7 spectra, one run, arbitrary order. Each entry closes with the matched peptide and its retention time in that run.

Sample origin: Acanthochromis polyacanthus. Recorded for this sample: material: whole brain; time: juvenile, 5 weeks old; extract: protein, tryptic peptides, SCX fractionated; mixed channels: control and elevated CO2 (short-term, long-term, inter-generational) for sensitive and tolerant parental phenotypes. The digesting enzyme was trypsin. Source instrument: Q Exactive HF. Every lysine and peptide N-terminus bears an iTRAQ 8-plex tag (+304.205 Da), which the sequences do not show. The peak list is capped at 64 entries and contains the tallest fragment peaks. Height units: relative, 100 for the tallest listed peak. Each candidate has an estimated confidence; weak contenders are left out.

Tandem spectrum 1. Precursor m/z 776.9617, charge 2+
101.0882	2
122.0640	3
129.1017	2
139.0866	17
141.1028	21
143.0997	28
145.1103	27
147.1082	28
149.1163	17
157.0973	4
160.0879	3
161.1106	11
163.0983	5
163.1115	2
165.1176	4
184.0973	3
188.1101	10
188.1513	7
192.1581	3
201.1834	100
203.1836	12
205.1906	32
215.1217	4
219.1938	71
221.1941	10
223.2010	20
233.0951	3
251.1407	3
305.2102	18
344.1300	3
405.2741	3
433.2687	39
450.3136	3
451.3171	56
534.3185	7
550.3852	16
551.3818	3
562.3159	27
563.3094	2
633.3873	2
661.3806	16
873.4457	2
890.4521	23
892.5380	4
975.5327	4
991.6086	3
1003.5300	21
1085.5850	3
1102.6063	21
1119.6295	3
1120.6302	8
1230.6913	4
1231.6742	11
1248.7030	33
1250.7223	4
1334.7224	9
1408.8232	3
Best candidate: QEVDNLVK
Certainty: 99%
Annotation:
101.0882	2	unassigned
122.0640	3	unassigned
129.1017	2	unassigned
139.0866	17	unassigned
141.1028	21	unassigned
143.0997	28	unassigned
145.1103	27	unassigned
147.1082	28	unassigned
149.1163	17	unassigned
157.0973	4	unassigned
160.0879	3	unassigned
161.1106	11	unassigned
163.0983	5	unassigned
163.1115	2	unassigned
165.1176	4	unassigned
184.0973	3	unassigned
188.1101	10	unassigned
188.1513	7	unassigned
192.1581	3	unassigned
201.1834	100	unassigned
203.1836	12	unassigned
205.1906	32	unassigned
215.1217	4	unassigned
219.1938	71	unassigned
221.1941	10	unassigned
223.2010	20	unassigned
233.0951	3	unassigned
251.1407	3	unassigned
305.2102	18	intact tag
344.1300	3	unassigned
405.2741	3	a1+
433.2687	39	b1+
450.3136	3	unassigned
451.3171	56	y1+
534.3185	7	a2+
550.3852	16	y2+
551.3818	3	unassigned
562.3159	27	b2+
563.3094	2	unassigned
633.3873	2	a3+
661.3806	16	b3+
873.4457	2	unassigned
890.4521	23	b5+
892.5380	4	y5+
975.5327	4	a6+
991.6086	3	y6+
1003.5300	21	b6+
1085.5850	3	b7-NH3+
1102.6063	21	b7+
1119.6295	3	unassigned
1120.6302	8	y7+
1230.6913	4	unassigned
1231.6742	11	unassigned
1248.7030	33	unassigned
1250.7223	4	unassigned
1334.7224	9	unassigned
1408.8232	3	unassigned
Recorded at 18.9 min

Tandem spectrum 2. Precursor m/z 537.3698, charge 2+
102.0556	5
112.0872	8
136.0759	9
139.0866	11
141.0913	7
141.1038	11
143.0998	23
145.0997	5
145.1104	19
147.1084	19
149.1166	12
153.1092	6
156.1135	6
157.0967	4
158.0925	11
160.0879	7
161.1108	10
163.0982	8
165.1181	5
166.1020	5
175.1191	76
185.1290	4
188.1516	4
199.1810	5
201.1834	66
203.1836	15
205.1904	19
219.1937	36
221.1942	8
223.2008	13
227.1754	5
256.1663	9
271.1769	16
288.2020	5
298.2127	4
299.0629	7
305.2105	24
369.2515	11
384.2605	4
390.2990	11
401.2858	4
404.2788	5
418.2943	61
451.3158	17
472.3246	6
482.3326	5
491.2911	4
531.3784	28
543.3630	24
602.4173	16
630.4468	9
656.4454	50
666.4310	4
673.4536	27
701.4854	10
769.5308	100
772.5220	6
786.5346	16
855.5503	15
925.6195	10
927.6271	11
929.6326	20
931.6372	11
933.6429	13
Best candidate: LLAALIR
Certainty: 98%
Annotation:
102.0556	5	unassigned
112.0872	8	Imm-R-NH3
136.0759	9	unassigned
139.0866	11	unassigned
141.0913	7	unassigned
141.1038	11	unassigned
143.0998	23	unassigned
145.0997	5	unassigned
145.1104	19	unassigned
147.1084	19	unassigned
149.1166	12	unassigned
153.1092	6	unassigned
156.1135	6	unassigned
157.0967	4	unassigned
158.0925	11	y1-NH3+
160.0879	7	unassigned
161.1108	10	unassigned
163.0982	8	unassigned
165.1181	5	unassigned
166.1020	5	unassigned
175.1191	76	y1+
185.1290	4	unassigned
188.1516	4	unassigned
199.1810	5	unassigned
201.1834	66	unassigned
203.1836	15	unassigned
205.1904	19	unassigned
219.1937	36	unassigned
221.1942	8	unassigned
223.2008	13	unassigned
227.1754	5	unassigned
256.1663	9	internal LAA
271.1769	16	y2-NH3+
288.2020	5	y2+
298.2127	4	internal ALI
299.0629	7	unassigned
305.2105	24	intact tag
369.2515	11	internal LAAL
384.2605	4	y3-NH3+
390.2990	11	a1+
401.2858	4	y3+
404.2788	5	unassigned
418.2943	61	b1+
451.3158	17	unassigned
472.3246	6	y4+
482.3326	5	unassigned
491.2911	4	unassigned
531.3784	28	b2+
543.3630	24	y5+
602.4173	16	b3+
630.4468	9	unassigned
656.4454	50	y6+
666.4310	4	unassigned
673.4536	27	b4+
701.4854	10	unassigned
769.5308	100	unassigned
772.5220	6	unassigned
786.5346	16	b5+
855.5503	15	unassigned
925.6195	10	unassigned
927.6271	11	unassigned
929.6326	20	unassigned
931.6372	11	unassigned
933.6429	13	unassigned
Recorded at 35.8 min

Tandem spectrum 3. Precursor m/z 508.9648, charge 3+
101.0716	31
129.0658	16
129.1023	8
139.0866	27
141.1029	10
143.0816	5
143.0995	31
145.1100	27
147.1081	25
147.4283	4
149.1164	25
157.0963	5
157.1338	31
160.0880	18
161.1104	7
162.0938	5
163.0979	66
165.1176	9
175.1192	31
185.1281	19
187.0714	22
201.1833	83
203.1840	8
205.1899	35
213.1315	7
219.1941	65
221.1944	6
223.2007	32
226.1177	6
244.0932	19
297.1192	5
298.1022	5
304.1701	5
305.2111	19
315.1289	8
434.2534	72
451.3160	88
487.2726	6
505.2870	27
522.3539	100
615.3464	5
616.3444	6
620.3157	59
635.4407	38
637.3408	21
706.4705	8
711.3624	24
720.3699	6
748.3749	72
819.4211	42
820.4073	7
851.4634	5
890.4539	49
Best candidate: EADQAALAK
Certainty: 99%
Annotation:
101.0716	31	Imm-Q
129.0658	16	unassigned
129.1023	8	unassigned
139.0866	27	unassigned
141.1029	10	unassigned
143.0816	5	internal AA
143.0995	31	unassigned
145.1100	27	unassigned
147.1081	25	unassigned
147.4283	4	unassigned
149.1164	25	unassigned
157.0963	5	unassigned
157.1338	31	internal AL-CO
160.0880	18	unassigned
161.1104	7	unassigned
162.0938	5	unassigned
163.0979	66	unassigned
165.1176	9	unassigned
175.1192	31	unassigned
185.1281	19	internal AL
187.0714	22	internal AD
201.1833	83	unassigned
203.1840	8	unassigned
205.1899	35	unassigned
213.1315	7	unassigned
219.1941	65	unassigned
221.1944	6	unassigned
223.2007	32	unassigned
226.1177	6	unassigned
244.0932	19	internal DQ
297.1192	5	unassigned
298.1022	5	unassigned
304.1701	5	unassigned
305.2111	19	intact tag
315.1289	8	internal ADQ
434.2534	72	b1+
451.3160	88	y1+
487.2726	6	b2-H2O+
505.2870	27	b2+
522.3539	100	y2+
615.3464	5	unassigned
616.3444	6	unassigned
620.3157	59	b3+
635.4407	38	y3+
637.3408	21	unassigned
706.4705	8	y4+
711.3624	24	unassigned
720.3699	6	unassigned
748.3749	72	b4+
819.4211	42	b5+
820.4073	7	unassigned
851.4634	5	unassigned
890.4539	49	b6+
Recorded at 14.8 min

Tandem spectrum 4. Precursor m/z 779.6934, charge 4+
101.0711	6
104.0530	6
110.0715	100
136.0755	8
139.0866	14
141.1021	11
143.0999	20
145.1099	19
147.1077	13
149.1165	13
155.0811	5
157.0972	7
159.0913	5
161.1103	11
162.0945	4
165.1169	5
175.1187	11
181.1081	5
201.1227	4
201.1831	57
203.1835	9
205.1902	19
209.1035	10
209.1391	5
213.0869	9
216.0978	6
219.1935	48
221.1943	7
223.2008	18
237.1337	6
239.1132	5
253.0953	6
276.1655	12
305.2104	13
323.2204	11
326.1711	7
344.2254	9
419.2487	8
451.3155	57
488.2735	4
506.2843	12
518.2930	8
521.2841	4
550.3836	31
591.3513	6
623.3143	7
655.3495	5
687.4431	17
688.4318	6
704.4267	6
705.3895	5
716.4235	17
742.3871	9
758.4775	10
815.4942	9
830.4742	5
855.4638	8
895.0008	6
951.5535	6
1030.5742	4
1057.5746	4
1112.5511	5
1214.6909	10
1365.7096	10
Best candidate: SELKDLLHDELPDLMAHVK
Certainty: 99%
Annotation:
101.0711	6	unassigned
104.0530	6	Imm-M
110.0715	100	Imm-H
136.0755	8	unassigned
139.0866	14	unassigned
141.1021	11	unassigned
143.0999	20	unassigned
145.1099	19	unassigned
147.1077	13	unassigned
149.1165	13	unassigned
155.0811	5	unassigned
157.0972	7	unassigned
159.0913	5	unassigned
161.1103	11	unassigned
162.0945	4	unassigned
165.1169	5	unassigned
175.1187	11	unassigned
181.1081	5	unassigned
201.1227	4	unassigned
201.1831	57	unassigned
203.1835	9	unassigned
205.1902	19	unassigned
209.1035	10	unassigned
209.1391	5	unassigned
213.0869	9	unassigned
216.0978	6	unassigned
219.1935	48	unassigned
221.1943	7	unassigned
223.2008	18	unassigned
237.1337	6	unassigned
239.1132	5	unassigned
253.0953	6	unassigned
276.1655	12	unassigned
305.2104	13	intact tag
323.2204	11	unassigned
326.1711	7	internal LPD
344.2254	9	y3++
419.2487	8	unassigned
451.3155	57	y1+
488.2735	4	unassigned
506.2843	12	unassigned
518.2930	8	unassigned
521.2841	4	b2+
550.3836	31	y2+
591.3513	6	b5++
623.3143	7	unassigned
655.3495	5	unassigned
687.4431	17	y3+
688.4318	6	unassigned
704.4267	6	b7++
705.3895	5	b13+++
716.4235	17	unassigned
742.3871	9	unassigned
758.4775	10	y4+
815.4942	9	unassigned
830.4742	5	b9++
855.4638	8	unassigned
895.0008	6	b10++
951.5535	6	unassigned
1030.5742	4	unassigned
1057.5746	4	b13++
1112.5511	5	unassigned
1214.6909	10	y8+
1365.7096	10	unassigned
Recorded at 34.5 min

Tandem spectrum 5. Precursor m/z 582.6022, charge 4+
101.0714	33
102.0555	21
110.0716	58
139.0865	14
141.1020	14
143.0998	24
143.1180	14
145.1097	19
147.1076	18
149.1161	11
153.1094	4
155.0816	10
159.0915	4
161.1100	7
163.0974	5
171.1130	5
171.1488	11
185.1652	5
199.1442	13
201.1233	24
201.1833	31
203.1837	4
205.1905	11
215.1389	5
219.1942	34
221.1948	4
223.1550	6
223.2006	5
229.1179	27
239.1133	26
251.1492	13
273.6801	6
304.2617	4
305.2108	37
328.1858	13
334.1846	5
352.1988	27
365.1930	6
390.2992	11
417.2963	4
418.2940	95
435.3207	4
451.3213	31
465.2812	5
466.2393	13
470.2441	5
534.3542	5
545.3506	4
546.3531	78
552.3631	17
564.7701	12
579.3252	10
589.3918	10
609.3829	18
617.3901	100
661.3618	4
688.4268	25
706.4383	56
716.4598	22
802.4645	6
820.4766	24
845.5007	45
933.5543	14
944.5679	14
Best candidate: IQAVEVVITHLNPGTK
Certainty: 99%
Annotation:
101.0714	33	Imm-Q
102.0555	21	Imm-E
110.0716	58	Imm-H
139.0865	14	unassigned
141.1020	14	unassigned
143.0998	24	unassigned
143.1180	14	internal AV-CO
145.1097	19	unassigned
147.1076	18	unassigned
149.1161	11	unassigned
153.1094	4	unassigned
155.0816	10	internal PG
159.0915	4	unassigned
161.1100	7	unassigned
163.0974	5	unassigned
171.1130	5	internal AV
171.1488	11	internal VV-CO
185.1652	5	unassigned
199.1442	13	internal VV
201.1233	24	internal VE-CO
201.1833	31	unassigned
203.1837	4	unassigned
205.1905	11	unassigned
215.1389	5	internal IT
219.1942	34	unassigned
221.1948	4	unassigned
223.1550	6	internal HL-CO
223.2006	5	unassigned
229.1179	27	internal VE
239.1133	26	internal TH
251.1492	13	internal HL
273.6801	6	unassigned
304.2617	4	unassigned
305.2108	37	intact tag
328.1858	13	internal VEV
334.1846	5	internal ITH-H2O
352.1988	27	internal ITH
365.1930	6	internal HLN
390.2992	11	a1+
417.2963	4	unassigned
418.2940	95	b1+
435.3207	4	unassigned
451.3213	31	y1+
465.2812	5	internal ITHL
466.2393	13	internal THLN
470.2441	5	unassigned
534.3542	5	y2-H2O+
545.3506	4	unassigned
546.3531	78	b2+
552.3631	17	y2+
564.7701	12	unassigned
579.3252	10	unassigned
589.3918	10	a3+
609.3829	18	y3+
617.3901	100	b3+
661.3618	4	unassigned
688.4268	25	y4-H2O+
706.4383	56	y4+
716.4598	22	b4+
802.4645	6	y5-H2O+
820.4766	24	y5+
845.5007	45	b5+
933.5543	14	y6+
944.5679	14	b6+
Recorded at 37.5 min

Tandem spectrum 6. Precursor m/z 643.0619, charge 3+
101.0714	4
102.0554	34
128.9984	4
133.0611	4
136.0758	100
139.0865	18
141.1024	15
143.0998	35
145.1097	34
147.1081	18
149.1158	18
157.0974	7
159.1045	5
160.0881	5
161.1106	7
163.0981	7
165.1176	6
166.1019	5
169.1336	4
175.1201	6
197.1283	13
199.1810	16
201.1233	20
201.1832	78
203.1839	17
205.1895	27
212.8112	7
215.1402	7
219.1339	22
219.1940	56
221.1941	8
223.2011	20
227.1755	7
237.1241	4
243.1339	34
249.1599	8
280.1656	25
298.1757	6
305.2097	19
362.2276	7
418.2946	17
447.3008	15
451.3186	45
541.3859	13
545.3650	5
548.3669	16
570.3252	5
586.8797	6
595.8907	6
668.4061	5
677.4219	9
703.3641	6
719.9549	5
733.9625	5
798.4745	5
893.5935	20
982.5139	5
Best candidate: GKVPVTYLELLS
Certainty: 99%
Annotation:
101.0714	4	unassigned
102.0554	34	Imm-E
128.9984	4	unassigned
133.0611	4	unassigned
136.0758	100	Imm-Y
139.0865	18	unassigned
141.1024	15	unassigned
143.0998	35	unassigned
145.1097	34	unassigned
147.1081	18	unassigned
149.1158	18	unassigned
157.0974	7	unassigned
159.1045	5	unassigned
160.0881	5	unassigned
161.1106	7	unassigned
163.0981	7	unassigned
165.1176	6	unassigned
166.1019	5	unassigned
169.1336	4	unassigned
175.1201	6	unassigned
197.1283	13	unassigned
199.1810	16	unassigned
201.1233	20	y2-H2O+
201.1832	78	unassigned
203.1839	17	unassigned
205.1895	27	unassigned
212.8112	7	unassigned
215.1402	7	unassigned
219.1339	22	y2+
219.1940	56	unassigned
221.1941	8	unassigned
223.2011	20	unassigned
227.1755	7	unassigned
237.1241	4	unassigned
243.1339	34	unassigned
249.1599	8	unassigned
280.1656	25	internal PVT-H2O
298.1757	6	internal PVT
305.2097	19	intact tag
362.2276	7	b1+
418.2946	17	unassigned
447.3008	15	b3++
451.3186	45	unassigned
541.3859	13	unassigned
545.3650	5	b5++
548.3669	16	unassigned
570.3252	5	unassigned
586.8797	6	b6-H2O++
595.8907	6	b6++
668.4061	5	b7-H2O++
677.4219	9	b7++
703.3641	6	internal PVTYLE
719.9549	5	unassigned
733.9625	5	b8++
798.4745	5	b9++
893.5935	20	b3+
982.5139	5	unassigned
Recorded at 35.5 min

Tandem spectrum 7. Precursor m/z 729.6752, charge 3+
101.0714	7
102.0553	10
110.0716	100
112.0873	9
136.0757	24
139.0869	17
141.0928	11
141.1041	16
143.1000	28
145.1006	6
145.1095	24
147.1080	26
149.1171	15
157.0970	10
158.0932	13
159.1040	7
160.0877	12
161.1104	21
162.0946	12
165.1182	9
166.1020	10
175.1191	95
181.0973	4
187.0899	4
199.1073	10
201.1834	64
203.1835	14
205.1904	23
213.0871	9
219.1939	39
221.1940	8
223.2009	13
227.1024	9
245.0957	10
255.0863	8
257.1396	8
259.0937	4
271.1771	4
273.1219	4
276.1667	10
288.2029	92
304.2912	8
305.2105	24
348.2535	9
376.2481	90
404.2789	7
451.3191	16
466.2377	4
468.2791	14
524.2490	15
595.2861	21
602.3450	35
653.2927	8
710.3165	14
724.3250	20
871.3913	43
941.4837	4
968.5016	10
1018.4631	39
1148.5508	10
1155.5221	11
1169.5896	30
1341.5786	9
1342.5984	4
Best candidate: APEPM(ox)GEHFFAESFDR
Certainty: 99%
Annotation:
101.0714	7	unassigned
102.0553	10	Imm-E
110.0716	100	Imm-H
112.0873	9	Imm-R-NH3
136.0757	24	unassigned
139.0869	17	unassigned
141.0928	11	unassigned
141.1041	16	unassigned
143.1000	28	unassigned
145.1006	6	unassigned
145.1095	24	unassigned
147.1080	26	unassigned
149.1171	15	unassigned
157.0970	10	unassigned
158.0932	13	y1-NH3+
159.1040	7	unassigned
160.0877	12	unassigned
161.1104	21	unassigned
162.0946	12	unassigned
165.1182	9	unassigned
166.1020	10	unassigned
175.1191	95	y1+
181.0973	4	unassigned
187.0899	4	unassigned
199.1073	10	unassigned
201.1834	64	unassigned
203.1835	14	unassigned
205.1904	23	unassigned
213.0871	9	unassigned
219.1939	39	unassigned
221.1940	8	unassigned
223.2009	13	unassigned
227.1024	9	unassigned
245.0957	10	unassigned
255.0863	8	unassigned
257.1396	8	unassigned
259.0937	4	unassigned
271.1771	4	unassigned
273.1219	4	y2-NH3+
276.1667	10	unassigned
288.2029	92	unassigned
304.2912	8	unassigned
305.2105	24	intact tag
348.2535	9	a1+
376.2481	90	b1+
404.2789	7	unassigned
451.3191	16	unassigned
466.2377	4	unassigned
468.2791	14	unassigned
524.2490	15	y4+
595.2861	21	unassigned
602.3450	35	b3+
653.2927	8	y5+
710.3165	14	unassigned
724.3250	20	y6+
871.3913	43	y7+
941.4837	4	unassigned
968.5016	10	b7-CH4SO+
1018.4631	39	y8+
1148.5508	10	unassigned
1155.5221	11	y9+
1169.5896	30	unassigned
1341.5786	9	y11+
1342.5984	4	unassigned
Recorded at 24.4 min